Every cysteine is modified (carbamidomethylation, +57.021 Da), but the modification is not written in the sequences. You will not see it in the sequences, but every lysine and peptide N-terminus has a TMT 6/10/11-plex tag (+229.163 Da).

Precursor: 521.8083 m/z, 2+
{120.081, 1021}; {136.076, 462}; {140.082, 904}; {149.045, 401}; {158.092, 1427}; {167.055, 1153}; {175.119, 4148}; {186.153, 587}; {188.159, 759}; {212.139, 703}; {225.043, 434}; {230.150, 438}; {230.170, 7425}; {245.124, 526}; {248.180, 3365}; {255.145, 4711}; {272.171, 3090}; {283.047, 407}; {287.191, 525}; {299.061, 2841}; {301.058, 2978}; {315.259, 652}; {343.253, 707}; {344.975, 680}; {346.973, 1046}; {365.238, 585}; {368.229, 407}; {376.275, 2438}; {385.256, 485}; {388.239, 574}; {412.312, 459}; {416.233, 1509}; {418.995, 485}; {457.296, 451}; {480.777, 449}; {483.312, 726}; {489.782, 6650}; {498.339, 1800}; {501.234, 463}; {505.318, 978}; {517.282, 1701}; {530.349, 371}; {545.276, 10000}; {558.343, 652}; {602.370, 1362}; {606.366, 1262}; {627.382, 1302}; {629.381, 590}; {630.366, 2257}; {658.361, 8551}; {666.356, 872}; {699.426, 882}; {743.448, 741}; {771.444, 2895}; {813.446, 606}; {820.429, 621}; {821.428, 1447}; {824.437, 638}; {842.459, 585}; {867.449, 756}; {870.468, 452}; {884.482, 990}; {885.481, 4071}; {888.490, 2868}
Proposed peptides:
- GEEIIPR, probability 0.50
- GEELLPR, probability 0.50
Observed mass: 1041.602 Da
Peak identities under the best match:
y(1)-NH3	158.09
y(1)	175.12
intact tag	230.17
y(2)-NH3	255.15
y(2)	272.17
b(1)	287.19
y(3)-NH3	368.23
y(3)	385.26
a(2)	388.24
b(2)	416.23
y(4)	498.34
a(3)	517.28
b(3)	545.28
y(5)	627.38
a(4)	630.37
b(4)	658.36
a(5)	743.45
b(5)	771.44

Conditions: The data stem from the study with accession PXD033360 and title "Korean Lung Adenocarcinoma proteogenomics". In terms of species, the sample is from Homo sapiens. Experimental condition: material: lung tissue; clinical group: never-smoker lung adenocarcinoma without EGFR or ALK alteration; extract: tryptic peptides, high-pH reversed-phase fraction, global proteome; fraction: 23. The protease used was trypsin. For these measurements the instrument was Q Exactive and fragmentation was done by HCD.